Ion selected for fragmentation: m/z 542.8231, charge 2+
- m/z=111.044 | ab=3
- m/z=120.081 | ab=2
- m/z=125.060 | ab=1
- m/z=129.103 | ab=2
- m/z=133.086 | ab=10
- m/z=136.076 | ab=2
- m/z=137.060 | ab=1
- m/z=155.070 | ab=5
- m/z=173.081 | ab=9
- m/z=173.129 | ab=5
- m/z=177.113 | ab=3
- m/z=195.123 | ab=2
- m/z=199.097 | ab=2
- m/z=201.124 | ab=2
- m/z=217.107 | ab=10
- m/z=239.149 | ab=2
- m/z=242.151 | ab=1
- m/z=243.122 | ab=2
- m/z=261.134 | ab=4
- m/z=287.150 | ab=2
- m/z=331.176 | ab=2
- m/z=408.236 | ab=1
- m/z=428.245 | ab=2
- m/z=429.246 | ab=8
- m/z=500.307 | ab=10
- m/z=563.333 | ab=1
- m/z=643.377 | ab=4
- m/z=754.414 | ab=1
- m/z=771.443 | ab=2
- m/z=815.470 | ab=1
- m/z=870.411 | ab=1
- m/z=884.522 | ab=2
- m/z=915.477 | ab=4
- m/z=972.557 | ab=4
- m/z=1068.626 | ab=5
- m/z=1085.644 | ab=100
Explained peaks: 429.246 is y4 | 643.377 is y6 | 771.443 is y7 | 884.522 is y8 | 201.124 is b2 | 129.103 is y1-H2O | 754.414 is y7-NH3 | 173.129 is a2
Leading candidate: SILQTIPANK [90%]
PTMs: none
Calculated mass: 1083.6288 Da
Precursor mass error: +2.6 ppm
Share of listed intensity explained: 11%
From protein: E3 ubiquitin-protein ligase CBL-C (CBLC, Q9ULV8)
Residues: 283-292
Measured neutral mass: 1083.632 Da

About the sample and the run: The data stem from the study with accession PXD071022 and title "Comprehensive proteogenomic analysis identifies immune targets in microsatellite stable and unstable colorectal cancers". The sample originates from Homo sapiens. Sample conditions: material: primary tumor tissue (colon); clinical group: colorectal adenocarcinoma; extract: HLA class I peptides (W6/32 immunoprecipitation). The experiment did not involve protease digestion of the sample. Instrument: Orbitrap Ascend.